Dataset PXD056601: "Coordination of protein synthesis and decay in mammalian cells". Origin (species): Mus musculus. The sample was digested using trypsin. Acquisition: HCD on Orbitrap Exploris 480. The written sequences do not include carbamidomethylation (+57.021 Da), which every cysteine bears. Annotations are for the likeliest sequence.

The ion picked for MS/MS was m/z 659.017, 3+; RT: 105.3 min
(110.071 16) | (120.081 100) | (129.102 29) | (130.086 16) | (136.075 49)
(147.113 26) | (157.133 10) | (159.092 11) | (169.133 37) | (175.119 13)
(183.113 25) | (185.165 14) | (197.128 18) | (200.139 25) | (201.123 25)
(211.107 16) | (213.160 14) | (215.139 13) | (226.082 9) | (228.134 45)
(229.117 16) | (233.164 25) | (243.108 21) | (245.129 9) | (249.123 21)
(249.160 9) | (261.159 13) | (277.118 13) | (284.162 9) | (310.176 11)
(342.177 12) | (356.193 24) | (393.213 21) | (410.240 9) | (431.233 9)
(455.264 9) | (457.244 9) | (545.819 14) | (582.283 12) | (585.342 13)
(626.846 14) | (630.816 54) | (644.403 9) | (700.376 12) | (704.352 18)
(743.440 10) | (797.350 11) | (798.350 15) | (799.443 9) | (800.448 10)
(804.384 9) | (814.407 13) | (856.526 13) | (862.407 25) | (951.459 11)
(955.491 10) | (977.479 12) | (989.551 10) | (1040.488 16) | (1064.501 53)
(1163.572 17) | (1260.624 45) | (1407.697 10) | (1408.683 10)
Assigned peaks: 147.113 y1, 310.176 y2, 457.244 y3, 585.342 y4, 700.376 y5, 814.407 y6, 977.479 y7, 1064.501 y8, 1163.572 y9, 582.283 y9 2+, 1260.624 y10, 630.816 y10 2+, 1407.697 y11, 704.352 y11 2+, 228.134 b2, 356.193 b3, 455.264 b4, 129.102 y1-H2O, 130.086 y1-NH3, 342.177 y5-NH3 2+, 211.107 b2-NH3, 200.139 a2, 169.133 internal-PV-CO, 185.165 internal-VI-CO, 197.128 internal-PV, 213.160 internal-VI, 233.164 internal-IF-CO, 243.108 internal-NQ, 245.129 internal-FP, 261.159 internal-IF, 284.162 internal-PVS, 120.081 Imm-F, 136.075 Imm-Y
Assignment: LNQVIFPVSYNDKFYK - confident
Modified residues: none
Elemental formula: C95H139N21O25
Bond coverage: 14 of 15
Source protein: N-alpha-acetyltransferase 50 (Naa50, Q6PGB6)
Position in protein: 22-37
Order taken from the database: L1-N2